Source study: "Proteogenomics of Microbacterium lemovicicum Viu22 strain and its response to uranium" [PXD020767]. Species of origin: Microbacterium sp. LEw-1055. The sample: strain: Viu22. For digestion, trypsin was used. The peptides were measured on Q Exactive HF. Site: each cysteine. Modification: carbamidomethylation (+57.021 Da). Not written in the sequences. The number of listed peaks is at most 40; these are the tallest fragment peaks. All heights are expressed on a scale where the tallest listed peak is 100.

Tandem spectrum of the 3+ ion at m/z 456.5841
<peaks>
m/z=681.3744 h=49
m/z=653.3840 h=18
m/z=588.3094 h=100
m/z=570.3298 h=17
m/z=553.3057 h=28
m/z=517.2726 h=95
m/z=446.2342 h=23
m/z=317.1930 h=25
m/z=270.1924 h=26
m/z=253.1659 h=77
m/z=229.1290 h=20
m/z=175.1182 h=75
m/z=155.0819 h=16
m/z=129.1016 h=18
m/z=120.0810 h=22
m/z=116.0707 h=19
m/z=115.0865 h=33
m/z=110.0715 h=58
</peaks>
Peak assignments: internal PG 155.0819 | y1 175.1182 | y2-NH3 229.1290 | b2-NH3 253.1659 | b2 270.1924 | y3 317.1930 | y4 446.2342 | y5 517.2726 | b5 553.3057 | y6 588.3094 | b6 681.3744
First choice: LRPGEQVAAEAAR
Chance of being right: 99%
Alternative assignments: none close
Modifications: none
Molecular formula: C57H98N20O19
Precursor error: -0.9 ppm
Bond coverage: 8 of 12
Order not shown by the fragments: L1-R2, P3-E5